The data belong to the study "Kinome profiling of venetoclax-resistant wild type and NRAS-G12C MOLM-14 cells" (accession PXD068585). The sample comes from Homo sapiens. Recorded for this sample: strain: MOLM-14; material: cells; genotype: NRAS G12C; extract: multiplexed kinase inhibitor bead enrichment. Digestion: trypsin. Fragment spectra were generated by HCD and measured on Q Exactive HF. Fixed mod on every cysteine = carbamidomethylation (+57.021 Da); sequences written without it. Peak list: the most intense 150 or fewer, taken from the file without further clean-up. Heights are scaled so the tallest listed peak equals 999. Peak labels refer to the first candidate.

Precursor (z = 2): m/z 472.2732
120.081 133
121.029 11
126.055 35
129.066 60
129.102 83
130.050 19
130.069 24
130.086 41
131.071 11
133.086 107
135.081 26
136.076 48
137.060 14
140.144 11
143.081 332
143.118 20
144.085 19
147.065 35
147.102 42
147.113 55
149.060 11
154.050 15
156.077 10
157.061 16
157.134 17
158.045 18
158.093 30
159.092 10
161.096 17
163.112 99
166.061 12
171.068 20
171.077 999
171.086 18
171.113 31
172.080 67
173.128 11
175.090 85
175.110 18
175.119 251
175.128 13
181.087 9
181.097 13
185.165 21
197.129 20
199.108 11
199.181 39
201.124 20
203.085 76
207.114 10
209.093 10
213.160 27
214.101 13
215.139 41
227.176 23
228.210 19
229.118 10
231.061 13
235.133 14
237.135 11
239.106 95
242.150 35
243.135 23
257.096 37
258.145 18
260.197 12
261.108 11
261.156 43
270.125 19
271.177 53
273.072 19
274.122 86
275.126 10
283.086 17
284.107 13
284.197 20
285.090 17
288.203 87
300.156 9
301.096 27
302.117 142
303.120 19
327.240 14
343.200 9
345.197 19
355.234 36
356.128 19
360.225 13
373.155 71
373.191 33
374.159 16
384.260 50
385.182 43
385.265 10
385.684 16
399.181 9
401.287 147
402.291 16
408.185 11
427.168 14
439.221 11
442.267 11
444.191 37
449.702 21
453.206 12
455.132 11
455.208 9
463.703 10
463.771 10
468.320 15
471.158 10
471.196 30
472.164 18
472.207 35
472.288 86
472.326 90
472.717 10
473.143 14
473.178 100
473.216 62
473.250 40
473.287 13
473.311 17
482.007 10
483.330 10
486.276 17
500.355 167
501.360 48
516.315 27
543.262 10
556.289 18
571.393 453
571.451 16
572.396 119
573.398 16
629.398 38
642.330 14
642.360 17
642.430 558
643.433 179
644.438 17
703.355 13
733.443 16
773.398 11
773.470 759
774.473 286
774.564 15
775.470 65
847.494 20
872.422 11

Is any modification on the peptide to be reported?
Yes (acetylation on the N-terminus).

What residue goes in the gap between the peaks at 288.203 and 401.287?
Measured gap 113.084 versus residue mass 113.084: a match to leucine or isoleucine (L/I).

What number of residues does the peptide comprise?
Peptide length = 8 residues.

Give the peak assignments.
143.081 (a1), 143.118 (int(AV-CO)), 144.085 (a1 iso1), 158.093 (y1-NH3), 171.077 (b1), 171.113 (int(AV)), 172.080 (b1 iso1), 175.090 (int(MA-CO)), 175.119 (y1), 185.165 (int(VL-CO)), 199.181 (int(LL-CO)), 203.085 (int(MA)), 213.160 (int(VL)), 227.176 (int(LL)), 242.150 (int(AAV)), 271.177 (y2-NH3), 274.122 (a2), 275.126 (a2 iso1), 284.107 (b2-H2O), 284.197 (int(AVL)), 285.090 (b2-NH3), 288.203 (y2), 302.117 (b2), 303.120 (b2 iso1), 355.234 (int(AAVL)), 356.128 (b3-NH3), 373.155 (b3), 373.191 (int(MAAV)), 374.159 (b3 iso1), 384.260 (y3-NH3), 385.265 (y3-NH3 iso1), 401.287 (y3), 402.291 (y3 iso1), 427.168 (b4-NH3), 444.191 (b4), 483.330 (y4-NH3), 500.355 (y4), 501.360 (y4 iso1), 543.262 (b5), 571.393 (y5), 572.396 (y5 iso1), 573.398 (y5 iso2), 642.430 (y6), 643.433 (y6 iso1), 644.438 (y6 iso2), 773.470 (y7), 774.473 (y7 iso1), 775.470 (y7 iso2)

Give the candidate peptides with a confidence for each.
[Acetyl]-QMAAVLLR
Confidence: probable, 85%
Other candidates: -

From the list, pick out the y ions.
y1, y2, y3, y4, y5, y6 and y7.